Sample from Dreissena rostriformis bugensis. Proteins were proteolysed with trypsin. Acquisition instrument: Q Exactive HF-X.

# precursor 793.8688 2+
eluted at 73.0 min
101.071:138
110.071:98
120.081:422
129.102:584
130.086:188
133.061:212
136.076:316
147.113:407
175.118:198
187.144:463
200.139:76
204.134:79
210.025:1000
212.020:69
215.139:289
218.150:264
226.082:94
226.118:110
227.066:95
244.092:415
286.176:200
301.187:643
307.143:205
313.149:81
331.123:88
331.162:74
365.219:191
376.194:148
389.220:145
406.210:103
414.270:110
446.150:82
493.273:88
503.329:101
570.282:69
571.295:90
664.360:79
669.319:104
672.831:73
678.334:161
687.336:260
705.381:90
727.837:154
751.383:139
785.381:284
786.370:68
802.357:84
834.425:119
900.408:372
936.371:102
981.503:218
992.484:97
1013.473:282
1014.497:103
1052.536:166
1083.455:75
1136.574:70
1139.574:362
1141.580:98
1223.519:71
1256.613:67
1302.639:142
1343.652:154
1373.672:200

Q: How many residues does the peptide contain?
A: Its length is 13 residues.

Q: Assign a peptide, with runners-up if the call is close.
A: DQSDKIDYEQFAK
Assignment confidence: very strong

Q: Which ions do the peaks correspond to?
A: y1-H2O at 129.102, immonium F at 120.081, b2 at 244.092, y1 at 147.113, y7 at 900.408, immonium Y at 136.076, y6 at 785.381, y2 at 218.150, b6 at 687.336, y3 at 365.219, y1-NH3 at 130.086, y11 at 1343.652, y12-NH3++ at 727.837, immonium Q at 101.071, b6-H2O at 669.319, y9 at 1141.580, b2-NH3 at 227.066, b2-H2O at 226.082, y9++ at 571.295, b3 at 331.123, y4 at 493.273, b7 at 802.357, b4 at 446.150, int SDK-H2O at 313.149, y2-H2O at 200.139, int SDK at 331.162, y10 at 1256.613

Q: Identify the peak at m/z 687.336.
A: m/z 687.336 is identified as b6, representing the first 6 residues (DQSDKI), charge 1+.

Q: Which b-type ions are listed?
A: b2, b3, b4, b6 and b7.

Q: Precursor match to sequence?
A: With a calculated m/z of 793.8703, the error comes to -1.9 ppm.

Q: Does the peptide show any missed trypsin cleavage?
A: Yes, 1; the enzyme did not cut after K5.